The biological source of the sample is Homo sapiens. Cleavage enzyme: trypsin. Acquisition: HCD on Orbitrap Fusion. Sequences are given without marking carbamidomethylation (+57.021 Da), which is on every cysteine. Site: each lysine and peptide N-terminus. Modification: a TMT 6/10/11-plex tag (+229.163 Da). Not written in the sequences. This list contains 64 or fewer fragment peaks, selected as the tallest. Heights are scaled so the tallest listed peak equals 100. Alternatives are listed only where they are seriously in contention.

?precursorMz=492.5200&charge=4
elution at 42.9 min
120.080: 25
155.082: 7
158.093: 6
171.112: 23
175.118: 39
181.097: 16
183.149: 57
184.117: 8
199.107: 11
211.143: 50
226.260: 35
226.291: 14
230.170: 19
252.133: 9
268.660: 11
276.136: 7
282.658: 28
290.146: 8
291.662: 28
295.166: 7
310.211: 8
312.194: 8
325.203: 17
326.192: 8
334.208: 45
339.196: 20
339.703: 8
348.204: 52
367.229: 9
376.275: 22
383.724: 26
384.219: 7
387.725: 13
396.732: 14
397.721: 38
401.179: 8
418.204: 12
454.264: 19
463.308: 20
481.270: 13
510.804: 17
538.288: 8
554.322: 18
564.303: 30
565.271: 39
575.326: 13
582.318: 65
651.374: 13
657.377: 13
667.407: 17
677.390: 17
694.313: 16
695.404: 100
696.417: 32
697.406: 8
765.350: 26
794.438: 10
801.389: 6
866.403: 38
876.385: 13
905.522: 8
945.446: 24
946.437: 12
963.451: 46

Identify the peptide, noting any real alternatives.
HGGTIPIVPTAEFQDR [0.99]

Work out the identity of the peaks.
  120.080 imm F
  158.093 y1-NH3
  171.112 internal PT-CO
  175.118 y1
  181.097 internal PT-H2O
  183.149 internal IP-CO
  184.117 b1++
  199.107 internal PT
  211.143 internal IP
  230.170 cleaved tag
  276.136 internal FQ
  282.658 b4-H2O++
  290.146 y2
  291.662 b4++
  310.211 internal PIV
  339.196 b5-H2O++
  348.204 b5++
  367.229 b1
  387.725 b6-H2O++
  396.732 b6++
  401.179 y3-NH3
  418.204 y3
  481.270 b3
  554.322 a4
  564.303 b4-H2O
  565.271 y4
  582.318 b4
  667.407 a5
  677.390 b5-H2O
  694.313 y5
  695.404 b5
  765.350 y6
  866.403 y7
  945.446 y8-H2O
  963.451 y8

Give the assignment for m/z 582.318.
The ion observed at m/z 582.318 is b4. It represents the first 4 residues (HGGT), charge 1+.